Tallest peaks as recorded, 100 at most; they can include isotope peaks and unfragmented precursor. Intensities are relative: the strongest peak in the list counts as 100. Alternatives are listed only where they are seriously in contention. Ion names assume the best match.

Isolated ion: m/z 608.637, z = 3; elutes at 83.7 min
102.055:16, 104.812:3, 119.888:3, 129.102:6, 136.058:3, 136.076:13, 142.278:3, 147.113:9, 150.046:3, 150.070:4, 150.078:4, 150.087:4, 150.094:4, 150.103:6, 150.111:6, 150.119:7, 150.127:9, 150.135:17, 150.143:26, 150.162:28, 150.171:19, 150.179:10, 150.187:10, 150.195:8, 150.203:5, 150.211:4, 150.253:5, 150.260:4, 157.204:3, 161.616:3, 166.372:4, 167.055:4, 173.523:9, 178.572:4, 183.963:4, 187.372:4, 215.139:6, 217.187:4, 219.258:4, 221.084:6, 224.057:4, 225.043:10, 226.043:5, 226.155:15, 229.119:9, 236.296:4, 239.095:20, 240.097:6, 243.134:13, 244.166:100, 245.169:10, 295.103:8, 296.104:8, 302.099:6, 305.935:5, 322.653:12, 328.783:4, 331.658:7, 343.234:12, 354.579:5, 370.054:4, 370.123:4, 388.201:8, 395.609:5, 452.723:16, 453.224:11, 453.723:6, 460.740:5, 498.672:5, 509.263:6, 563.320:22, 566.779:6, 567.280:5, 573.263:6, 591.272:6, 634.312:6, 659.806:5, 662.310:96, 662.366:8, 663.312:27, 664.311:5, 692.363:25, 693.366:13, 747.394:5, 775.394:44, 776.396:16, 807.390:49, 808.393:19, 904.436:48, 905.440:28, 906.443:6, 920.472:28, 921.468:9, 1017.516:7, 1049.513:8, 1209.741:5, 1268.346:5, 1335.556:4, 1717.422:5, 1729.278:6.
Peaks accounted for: y1 = 147.113 | y2 = 244.166 | y3 = 343.234 | y5 = 563.320 | y6 = 692.363 | y7 = 807.390 | y8 = 920.472 | y8(2+) = 460.740 | y9 = 1049.513 | b5 = 591.272 | b6 = 662.310 | b6(2+) = 331.658 | b7 = 775.394 | b7(2+) = 388.201 | b8 = 904.436 | b8(2+) = 452.723 | b9 = 1017.516 | b9(2+) = 509.263 | b10(2+) = 566.779 | b12(2+) = 659.806 | y1-18 = 129.102 | y2-18 = 226.155 | b5-18 = 573.263 | b6-18(2+) = 322.653 | a6 = 634.312 | a7 = 747.394 | internal-LE-28 = 215.139 | internal-LD = 229.119 | internal-LE = 243.134 | internal-DEG = 302.099 | imm(E) = 102.055 | imm(Y) = 136.076 | y2 iso1 = 245.169 | b8(2+) iso1 = 453.224 | b8(2+) iso2 = 453.723 | b10(2+) iso1 = 567.280 | b6 iso1 = 663.312 | b6 iso2 = 664.311 | y6 iso1 = 693.366 | b7 iso1 = 776.396 | y7 iso1 = 808.393 | b8 iso1 = 905.440 | b8 iso2 = 906.443 | y8 iso1 = 921.468
Best hit: RPCFSALELDEGYVPK [0.99]
Modified residues: none
Elemental formula: C82H126N20O25S
Matched intensity: 67%
Protein: Albumin (ALB, P35747)
Organism: Equus caballus
Observed mass: 1822.889 Da

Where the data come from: Species of origin: Equus caballus. The study compares the protein composition and the site-specific N-glycosylation of four commercial pregnant mare serum gonadotropin (equine chorionic gonadotropin) products by proteomics. Each product is one run, analysed for protein identification and glycopeptides. Recorded for this sample: material: pregnant mare serum gonadotropin product; product: company C. The protease used was trypsin. Instrument used: Q Exactive.